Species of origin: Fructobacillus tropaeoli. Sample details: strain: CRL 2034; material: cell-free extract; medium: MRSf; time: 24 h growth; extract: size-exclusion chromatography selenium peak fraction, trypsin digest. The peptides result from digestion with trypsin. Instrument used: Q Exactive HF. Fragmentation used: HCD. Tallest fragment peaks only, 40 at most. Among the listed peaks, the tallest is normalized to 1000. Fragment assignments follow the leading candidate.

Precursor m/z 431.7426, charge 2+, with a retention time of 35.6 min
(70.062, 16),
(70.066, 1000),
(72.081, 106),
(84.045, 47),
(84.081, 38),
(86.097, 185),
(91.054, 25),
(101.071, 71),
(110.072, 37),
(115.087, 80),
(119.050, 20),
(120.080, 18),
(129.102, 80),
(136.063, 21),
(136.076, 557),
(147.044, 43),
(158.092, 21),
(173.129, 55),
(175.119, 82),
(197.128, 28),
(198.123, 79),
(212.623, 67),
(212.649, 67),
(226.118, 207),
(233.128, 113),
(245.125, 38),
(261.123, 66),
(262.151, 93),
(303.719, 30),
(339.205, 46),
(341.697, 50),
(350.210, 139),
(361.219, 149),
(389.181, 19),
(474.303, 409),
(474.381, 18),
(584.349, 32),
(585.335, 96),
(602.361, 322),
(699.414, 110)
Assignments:
- imm. P, 70.066
- imm. V, 72.081
- imm. Q-NH3, 84.045
- imm. L/I, 86.097
- imm. Q, 101.071
- imm. Y, 136.076
- y1-NH3, 158.092
- y1, 175.119
- PQ-CO internal, 198.123
- PQ internal, 226.118
- a2, 233.128
- y2-NH3, 245.125
- b2, 261.123
- y2, 262.151
- PQL internal, 339.205
- y6-NH3 2+, 341.697
- y6 2+, 350.210
- y3, 361.219
- b3, 389.181
- y4, 474.303
- y5-H2O, 584.349
- y5-NH3, 585.335
- y5, 602.361
- y6, 699.414
Best hit: YPQLVSR
Conf.: very strong
Not ruled out: n/a
Modifications: none; Chemical formula: C39H63N11O11; Precursor mass error: -0.2 ppm; Intensity explained: 86%; Bond coverage: 6 of 6; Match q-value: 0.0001; From protein: Peptidase T (pepT, A0ABN9YQ02); Location: 5-11; Protein's organism: Fructobacillus tropaeoli; Measured neutral mass: 861.471 Da; Residues the ladder does not order: none